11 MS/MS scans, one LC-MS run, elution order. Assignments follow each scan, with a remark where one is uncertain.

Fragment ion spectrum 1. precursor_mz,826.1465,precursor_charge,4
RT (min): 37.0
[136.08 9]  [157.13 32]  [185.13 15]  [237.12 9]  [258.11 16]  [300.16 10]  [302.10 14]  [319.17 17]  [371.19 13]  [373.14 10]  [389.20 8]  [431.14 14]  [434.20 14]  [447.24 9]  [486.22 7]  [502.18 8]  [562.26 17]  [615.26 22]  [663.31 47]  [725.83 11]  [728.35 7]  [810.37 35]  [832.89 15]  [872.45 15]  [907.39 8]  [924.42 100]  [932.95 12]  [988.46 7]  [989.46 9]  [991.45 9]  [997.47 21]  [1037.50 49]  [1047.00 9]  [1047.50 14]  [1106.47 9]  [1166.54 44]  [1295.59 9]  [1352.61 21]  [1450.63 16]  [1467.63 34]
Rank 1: TSSIITYNSGNAVETVTISEKDGQE[Methyl]TDHYK 0.35; alternatively other 0.65
Neutral mass: 3300.557 Da
Labelled peaks: imm Y = 136.08 | b(3)-H2O = 258.11 | int. AVE = 300.16 | b(4)-H2O = 371.19 | b(4) = 389.20 | y(3) = 447.24 | y(4) = 562.26 | y(5) = 663.31 | y(12) 2+ = 725.83 | y(14) 2+ = 832.89 | y(16) 2+ = 932.95 | y(17)-H2O 2+ = 988.46 | y(8) = 991.45 | y(17) 2+ = 997.47 | y(18) 2+ = 1047.00 | y(18) 2+ iso1 = 1047.50 | y(9) = 1106.47 | y(12) = 1450.63

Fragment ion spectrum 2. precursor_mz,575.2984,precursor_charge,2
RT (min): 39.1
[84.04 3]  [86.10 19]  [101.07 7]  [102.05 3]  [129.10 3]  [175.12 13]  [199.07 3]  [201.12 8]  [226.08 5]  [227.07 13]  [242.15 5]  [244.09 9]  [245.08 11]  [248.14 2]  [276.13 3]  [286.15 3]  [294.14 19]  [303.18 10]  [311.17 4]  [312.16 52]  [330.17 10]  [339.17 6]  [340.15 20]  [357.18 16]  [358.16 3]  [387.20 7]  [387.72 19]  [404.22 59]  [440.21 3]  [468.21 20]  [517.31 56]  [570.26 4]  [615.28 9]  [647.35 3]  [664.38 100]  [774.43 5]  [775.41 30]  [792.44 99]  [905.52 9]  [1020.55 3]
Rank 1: EN[Deamidated]IQFITQR 0.99
Mods: deamidation on N2; Precursor mass error: -0.3 ppm; Explained intensity: 83%; Neutral mass: 1148.582 Da
Labelled peaks: imm E-H2O = 84.04 | imm L/I = 86.10 | imm Q = 101.07 | a(1) = 102.05 | y(1) = 175.12 | b(2)-H2O = 227.07 | int. IQ = 242.15 | b(2) = 245.08 | int. QF-CO = 248.14 | int. QF = 276.13 | y(2)-NH3 = 286.15 | y(2) = 303.18 | a(3) = 330.17 | b(3)-H2O = 340.15 | int. N[Deamidated]IQ = 357.18 | b(3) = 358.16 | y(3)-NH3 = 387.20 | y(6)-H2O 2+ = 387.72 | y(3) = 404.22 | b(4)-H2O = 468.21 | y(4) = 517.31 | b(5)-H2O = 615.28 | y(5)-NH3 = 647.35 | y(5) = 664.38 | y(6)-H2O = 774.43 | y(6)-NH3 = 775.41 | y(6) = 792.44 | y(7) = 905.52 | y(8) = 1020.55

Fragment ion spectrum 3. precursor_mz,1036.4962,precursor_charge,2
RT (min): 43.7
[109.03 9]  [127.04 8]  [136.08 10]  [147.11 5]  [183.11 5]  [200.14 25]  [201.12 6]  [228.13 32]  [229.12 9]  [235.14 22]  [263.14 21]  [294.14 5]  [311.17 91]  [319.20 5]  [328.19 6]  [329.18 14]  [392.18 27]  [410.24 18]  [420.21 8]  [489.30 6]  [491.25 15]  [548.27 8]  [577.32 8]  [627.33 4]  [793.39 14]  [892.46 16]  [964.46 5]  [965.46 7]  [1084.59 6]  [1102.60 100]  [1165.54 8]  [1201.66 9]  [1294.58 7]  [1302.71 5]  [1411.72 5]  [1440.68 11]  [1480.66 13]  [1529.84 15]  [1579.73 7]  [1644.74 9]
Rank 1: YVEVVWEEATDTVQSGEK at M+3 0.90
Mods: none; Explained intensity: 21%; Neutral mass: 2070.978 Da (M+3 peak)
Labelled peaks: imm Y = 136.08 | y(1) = 147.11 | a(2) = 235.14 | b(2) = 263.14 | b(3) = 392.18 | y(4) = 420.21 | b(4) = 491.25 | y(5) = 548.27 | y(9) = 964.46 | y(9) iso1 = 965.46

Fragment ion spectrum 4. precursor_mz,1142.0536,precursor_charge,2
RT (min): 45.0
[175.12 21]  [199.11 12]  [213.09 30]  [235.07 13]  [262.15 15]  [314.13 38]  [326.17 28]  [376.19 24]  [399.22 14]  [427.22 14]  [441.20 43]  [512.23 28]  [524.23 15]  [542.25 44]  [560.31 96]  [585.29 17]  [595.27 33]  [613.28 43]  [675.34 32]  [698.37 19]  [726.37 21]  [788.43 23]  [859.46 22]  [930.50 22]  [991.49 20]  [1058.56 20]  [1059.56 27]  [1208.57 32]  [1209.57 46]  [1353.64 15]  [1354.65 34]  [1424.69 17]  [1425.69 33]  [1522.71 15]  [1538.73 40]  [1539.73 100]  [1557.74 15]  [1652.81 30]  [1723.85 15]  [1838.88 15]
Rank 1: LAPDDTLNAALM[Dioxidation]KLQHNDDR 0.35; alternatively other 0.65
Neutral mass: 2282.093 Da
Labelled peaks: y(1) = 175.12 | b(5) = 512.23 | int. PDDTL = 542.25 | a(6) = 585.29 | b(6)-H2O = 595.27 | b(6) = 613.28 | a(7) = 698.37 | b(7) = 726.37 | y(11)-H2O = 1354.65 | y(12)-H2O = 1425.69 | y(13)-H2O = 1539.73 | y(13) = 1557.74 | y(14)-H2O = 1652.81

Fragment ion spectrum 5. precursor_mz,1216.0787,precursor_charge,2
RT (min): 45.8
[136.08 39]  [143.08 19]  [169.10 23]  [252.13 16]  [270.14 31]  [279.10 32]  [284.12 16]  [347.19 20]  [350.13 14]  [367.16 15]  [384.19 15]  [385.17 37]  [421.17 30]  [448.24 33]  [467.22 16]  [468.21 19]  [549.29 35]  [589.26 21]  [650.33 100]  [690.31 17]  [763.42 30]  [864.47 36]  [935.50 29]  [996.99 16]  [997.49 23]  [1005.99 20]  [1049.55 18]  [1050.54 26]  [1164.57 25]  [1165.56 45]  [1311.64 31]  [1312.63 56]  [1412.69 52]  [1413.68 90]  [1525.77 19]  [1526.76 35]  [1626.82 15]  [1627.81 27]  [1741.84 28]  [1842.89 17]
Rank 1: AAYDPATN[Deamidated]TLTFDNATITTTAEK 0.75; alternatively AAYDPATNTLTFDN[Deamidated]ATITTTAEK 0.15
Neutral mass: 2430.143 Da
Labelled peaks, taking the likeliest candidate: imm Y = 136.08 | b(2) = 143.08 | int. PA = 169.10 | int. PAT-H2O = 252.13 | int. PAT = 270.14 | int. YD = 279.10 | int. DPA = 284.12 | y(3) = 347.19 | int. AYD = 350.13 | int. DPAT = 385.17 | b(4) = 421.17 | y(4) = 448.24 | y(5) = 549.29 | b(6) = 589.26 | y(6) = 650.33 | b(7) = 690.31 | y(7) = 763.42 | y(8) = 864.47 | y(9) = 935.50 | y(19)-H2O 2+ = 996.99 | y(19)-NH3 2+ = 997.49 | y(19) 2+ = 1005.99 | y(10) = 1049.55 | y(11) = 1164.57 | y(12) = 1311.64 | y(13) = 1412.69 | y(14) = 1525.77 | y(15) = 1626.82 | y(15) iso1 = 1627.81 | y(16) = 1741.84 | y(17) = 1842.89

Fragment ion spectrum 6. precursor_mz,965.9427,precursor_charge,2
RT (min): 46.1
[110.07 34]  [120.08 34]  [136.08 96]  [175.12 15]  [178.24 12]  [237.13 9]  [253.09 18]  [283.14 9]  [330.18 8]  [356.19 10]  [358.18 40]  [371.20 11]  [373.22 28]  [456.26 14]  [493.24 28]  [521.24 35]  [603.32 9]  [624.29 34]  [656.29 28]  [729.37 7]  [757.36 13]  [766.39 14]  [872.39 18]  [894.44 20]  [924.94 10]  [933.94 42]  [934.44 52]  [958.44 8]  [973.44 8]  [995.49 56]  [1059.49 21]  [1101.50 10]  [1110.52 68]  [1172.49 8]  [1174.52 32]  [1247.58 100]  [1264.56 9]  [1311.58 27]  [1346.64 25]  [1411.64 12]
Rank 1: [Glu->pyro-Glu]-EVFYVHDTQYFM[Oxidation]PTR 0.75; alternatively other 0.25
Neutral mass: 1929.871 Da
Labelled peaks: imm H = 110.07 | imm F = 120.08 | imm Y = 136.08 | y(1) = 175.12 | int. VH = 237.13 | int. HD = 253.09 | a(3) = 330.18 | y(3)-NH3 = 356.19 | b(3) = 358.18 | y(3) = 373.22 | y(4)-CH4SO = 456.26 | a(4) = 493.24 | b(4) = 521.24 | y(5)-CH4SO = 603.32 | y(10)-CH4SO 2+ = 624.29 | y(10) 2+ = 656.29 | a(6) = 729.37 | b(6) = 757.36 | y(6)-CH4SO = 766.39 | b(7) = 872.39 | y(7)-CH4SO = 894.44 | parent-CH4SO 2+ = 933.94 | parent-CH4SO 2+ iso1 = 934.44 | y(7) = 958.44 | b(8) = 973.44 | y(8)-CH4SO = 995.49 | y(8) = 1059.49 | b(9) = 1101.50 | y(9)-CH4SO = 1110.52 | y(9) = 1174.52 | y(10)-CH4SO = 1247.58 | b(10) = 1264.56 | y(10) = 1311.58 | y(11)-CH4SO = 1346.64 | b(11) = 1411.64

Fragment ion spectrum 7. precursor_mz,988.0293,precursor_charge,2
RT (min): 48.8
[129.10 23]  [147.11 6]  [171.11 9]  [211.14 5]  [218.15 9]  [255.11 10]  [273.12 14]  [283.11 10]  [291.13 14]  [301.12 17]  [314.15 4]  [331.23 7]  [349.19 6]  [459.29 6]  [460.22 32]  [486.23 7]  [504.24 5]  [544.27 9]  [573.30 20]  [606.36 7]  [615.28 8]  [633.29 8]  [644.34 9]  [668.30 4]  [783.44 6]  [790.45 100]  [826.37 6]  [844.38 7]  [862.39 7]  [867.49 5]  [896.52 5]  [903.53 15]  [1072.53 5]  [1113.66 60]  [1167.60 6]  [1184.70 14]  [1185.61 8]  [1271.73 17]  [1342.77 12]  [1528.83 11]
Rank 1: [Acetyl]-EFKGEASAPIIPSFQIAK 0.60; alternatively other 0.40
Neutral mass: 1974.044 Da
Labelled peaks: y(1)-H2O = 129.10 | y(1) = 147.11 | int. PI = 211.14 | y(2) = 218.15 | a(2) = 291.13 | b(2)-H2O = 301.12 | y(3) = 331.23 | y(4) = 459.29 | int. PSFQ = 460.22 | b(4)-H2O = 486.23 | b(4) = 504.24 | int. PSFQI = 573.30 | y(5) = 606.36 | b(5)-H2O = 615.28 | b(5) = 633.29 | int. PSFQIA = 644.34 | y(7) = 790.45 | b(8)-H2O = 844.38 | b(8) = 862.39 | y(8) = 903.53 | b(10) = 1072.53 | y(10) = 1113.66 | b(11)-H2O = 1167.60 | y(11) = 1184.70 | b(11) = 1185.61 | y(12) = 1271.73 | y(13) = 1342.77 | y(15) = 1528.83

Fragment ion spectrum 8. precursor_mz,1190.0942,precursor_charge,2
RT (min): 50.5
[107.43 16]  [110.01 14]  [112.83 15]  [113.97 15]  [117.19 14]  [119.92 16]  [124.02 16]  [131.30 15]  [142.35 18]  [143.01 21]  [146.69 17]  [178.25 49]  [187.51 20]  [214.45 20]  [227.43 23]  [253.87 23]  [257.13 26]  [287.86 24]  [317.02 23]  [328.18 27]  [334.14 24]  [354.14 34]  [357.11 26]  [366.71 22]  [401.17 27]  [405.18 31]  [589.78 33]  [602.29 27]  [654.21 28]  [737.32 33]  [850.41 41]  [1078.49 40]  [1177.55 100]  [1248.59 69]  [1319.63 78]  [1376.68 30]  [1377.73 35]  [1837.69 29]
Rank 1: HSEPASQINNVAAGTSLGDLDVLA 0.90
Mods: none; Precursor mass error: +1.0 ppm; Explained intensity: 40%; Neutral mass: 2378.174 Da; Specificity: one end was not made by the enzyme
Labelled peaks: int. LDV = 328.18 | b(3) = 354.14 | int. GDLD = 401.17 | b(7) = 737.32 | b(8) = 850.41 | b(10) = 1078.49 | b(11) = 1177.55 | b(12) = 1248.59 | b(13) = 1319.63

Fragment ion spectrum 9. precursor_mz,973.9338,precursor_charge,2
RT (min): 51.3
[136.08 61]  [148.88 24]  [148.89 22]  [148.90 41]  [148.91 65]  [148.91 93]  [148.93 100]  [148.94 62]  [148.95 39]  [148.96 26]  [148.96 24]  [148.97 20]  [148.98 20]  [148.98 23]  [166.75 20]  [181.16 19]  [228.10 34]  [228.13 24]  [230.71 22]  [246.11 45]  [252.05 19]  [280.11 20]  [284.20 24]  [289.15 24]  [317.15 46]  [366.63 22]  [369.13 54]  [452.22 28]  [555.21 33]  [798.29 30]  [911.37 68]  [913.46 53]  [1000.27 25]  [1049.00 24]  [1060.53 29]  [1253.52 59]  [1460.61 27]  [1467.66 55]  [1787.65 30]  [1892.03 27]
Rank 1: TSGAYTLNDILNEWC[Cysteinyl]K 0.90
Mods: cysteinylation on C15; Precursor mass error: -1.0 ppm; Explained intensity: 34%; Neutral mass: 1945.853 Da
Labelled peaks: imm Y = 136.08 | b(3)-H2O = 228.10 | b(3) = 246.11 | a(4) = 289.15 | b(4) = 317.15 | y(2) = 369.13 | y(3) = 555.21 | y(5) = 798.29 | y(6) = 911.37 | y(9) = 1253.52 | y(11) = 1467.66

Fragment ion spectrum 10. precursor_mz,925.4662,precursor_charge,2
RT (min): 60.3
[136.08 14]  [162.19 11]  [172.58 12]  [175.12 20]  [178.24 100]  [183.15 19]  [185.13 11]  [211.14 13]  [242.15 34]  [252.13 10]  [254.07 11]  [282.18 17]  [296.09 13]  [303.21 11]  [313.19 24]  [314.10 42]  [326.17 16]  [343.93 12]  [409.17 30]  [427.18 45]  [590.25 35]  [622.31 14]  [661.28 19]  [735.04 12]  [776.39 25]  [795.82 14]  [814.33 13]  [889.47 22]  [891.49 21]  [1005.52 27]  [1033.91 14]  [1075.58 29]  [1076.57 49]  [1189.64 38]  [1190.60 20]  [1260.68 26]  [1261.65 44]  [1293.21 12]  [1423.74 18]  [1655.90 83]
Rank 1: D[Dehydrated]DTLYALANGIVYFHR 0.35; alternatively DD[Dehydrated]TLYALANGIVYFHR 0.35; alternatively DDT[Dehydrated]LYALANGIVYFHR 0.20
Neutral mass: 1848.918 Da
Labelled peaks, taking the likeliest candidate: imm Y = 136.08 | y(1) = 175.12 | int. AL = 185.13 | b(3)-H2O = 296.09 | b(3) = 314.10 | b(4)-H2O = 409.17 | b(4) = 427.18 | b(5) = 590.25 | y(4) = 622.31 | b(6) = 661.28 | y(7) = 891.49 | y(8) = 1005.52 | y(9) = 1076.57 | y(10) = 1189.64 | y(11) = 1260.68 | y(12) = 1423.74

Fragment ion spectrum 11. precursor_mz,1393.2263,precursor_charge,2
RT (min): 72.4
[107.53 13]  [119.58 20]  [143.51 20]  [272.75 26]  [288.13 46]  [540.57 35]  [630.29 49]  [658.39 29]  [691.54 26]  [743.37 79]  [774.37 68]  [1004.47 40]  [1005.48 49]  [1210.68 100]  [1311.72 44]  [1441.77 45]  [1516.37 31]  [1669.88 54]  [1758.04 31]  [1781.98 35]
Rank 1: [Delta:H(2)C(2)]-NFLDNLNFIEVETPILIGSTPEGAR 0.40; alternatively other 0.60
Neutral mass: 2784.438 Da
Labelled peaks: b(2) = 288.13 | b(5) = 630.29 | b(6) = 743.37 | y(8) = 774.37 | b(8) = 1004.47 | b(8) iso1 = 1005.48 | y(12) = 1210.68 | y(13) = 1311.72

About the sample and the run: Sample: Prevotella intermedia ATCC 25611 = DSM 20706. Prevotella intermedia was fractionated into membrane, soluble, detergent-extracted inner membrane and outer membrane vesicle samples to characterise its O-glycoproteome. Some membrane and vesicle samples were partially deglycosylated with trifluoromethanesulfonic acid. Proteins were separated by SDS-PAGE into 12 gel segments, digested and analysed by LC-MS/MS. Sample conditions: strain: ATCC 25611. Cleaved with trypsin. These spectra were measured on Orbitrap Fusion Lumos.